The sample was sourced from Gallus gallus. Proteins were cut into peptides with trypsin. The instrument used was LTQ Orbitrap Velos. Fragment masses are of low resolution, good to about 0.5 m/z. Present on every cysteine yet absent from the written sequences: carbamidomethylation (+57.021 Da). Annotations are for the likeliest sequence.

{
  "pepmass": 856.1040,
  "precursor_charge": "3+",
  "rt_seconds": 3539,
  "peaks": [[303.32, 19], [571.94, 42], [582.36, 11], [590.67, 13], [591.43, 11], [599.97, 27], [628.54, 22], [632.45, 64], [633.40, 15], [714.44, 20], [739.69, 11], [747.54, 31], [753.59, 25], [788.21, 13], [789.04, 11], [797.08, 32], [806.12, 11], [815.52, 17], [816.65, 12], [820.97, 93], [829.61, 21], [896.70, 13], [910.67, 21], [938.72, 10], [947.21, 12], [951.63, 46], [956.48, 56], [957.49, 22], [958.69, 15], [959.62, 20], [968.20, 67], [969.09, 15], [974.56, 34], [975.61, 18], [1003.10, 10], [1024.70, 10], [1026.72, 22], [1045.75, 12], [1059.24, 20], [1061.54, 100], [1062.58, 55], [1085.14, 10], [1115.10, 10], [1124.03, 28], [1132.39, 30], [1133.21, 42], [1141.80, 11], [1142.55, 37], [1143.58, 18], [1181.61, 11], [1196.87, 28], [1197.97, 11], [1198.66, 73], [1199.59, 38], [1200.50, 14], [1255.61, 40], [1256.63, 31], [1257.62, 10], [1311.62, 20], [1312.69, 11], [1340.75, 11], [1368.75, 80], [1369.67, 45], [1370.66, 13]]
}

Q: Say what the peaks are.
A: y2 +KR (303.32), y5 +SIE (632.45), y6 +D (747.54), y8 +NI (974.56), y9 +S (1061.54), y10 +H (1198.66), y10^2 (599.97), y11 +L (1311.62), y13^2 +WL (806.12), y19^2 (1141.80), b6 (714.44), b8 +EL (956.48), b9 +W (1142.55), b9^2 (571.94), b10 +L (1255.61), b10^2 (628.54), b11 +L (1368.75), b12^2 +H (753.59), b13^2 +S (797.08), b15^2 +NI (910.67), b16^2 +D (968.20), y10-NH3 (1181.61), b18-H2O^2 (1059.24), b20^2 or y20-H2O^2 (1196.87), y5 13C (633.40), y8 13C (975.61), y9 13C (1062.58), b9 13C (1143.58), y10 13C (1199.59), b10 13C (1256.63), y11 13C (1312.69), b11 13C (1369.67)

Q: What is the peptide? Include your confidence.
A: RQDNAEELWLLHSNIDSIEKR
Assignment confidence: very high, 99%